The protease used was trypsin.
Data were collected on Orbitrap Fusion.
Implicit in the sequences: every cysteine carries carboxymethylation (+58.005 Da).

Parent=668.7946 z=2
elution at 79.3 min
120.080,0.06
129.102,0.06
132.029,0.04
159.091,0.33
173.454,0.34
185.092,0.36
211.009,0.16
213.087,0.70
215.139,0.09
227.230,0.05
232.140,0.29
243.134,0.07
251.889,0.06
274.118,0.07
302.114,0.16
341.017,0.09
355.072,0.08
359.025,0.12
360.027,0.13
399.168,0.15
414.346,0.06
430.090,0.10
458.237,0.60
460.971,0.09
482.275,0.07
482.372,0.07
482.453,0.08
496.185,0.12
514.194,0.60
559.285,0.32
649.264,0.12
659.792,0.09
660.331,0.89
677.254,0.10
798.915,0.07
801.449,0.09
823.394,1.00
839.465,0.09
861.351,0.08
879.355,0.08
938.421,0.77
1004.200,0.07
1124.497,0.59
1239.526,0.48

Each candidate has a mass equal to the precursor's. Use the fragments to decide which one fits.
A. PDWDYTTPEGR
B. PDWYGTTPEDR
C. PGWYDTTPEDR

Choose A, PDWDYTTPEGR. b and y ions matched to peaks: 13 for A, 5 for B and 1 for C.

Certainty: near certain
Peak assignments: 159.091 [immonium W] | 185.092 [a2] | 213.087 [b2] | 232.140 [y2] | 274.118 [int(DW-CO)] | 302.114 [int(DW)] | 399.168 [b3] | 458.237 [y4] | 496.185 [b4-H2O] | 514.194 [b4] | 559.285 [y5] | 649.264 [a5] | 659.792 [precursor-H2O^2+] | 660.331 [y6] | 677.254 [b5] | 823.394 [y7] | 861.351 [b7-H2O] | 879.355 [b7] | 938.421 [y8] | 1124.497 [y9] | 1239.526 [y10]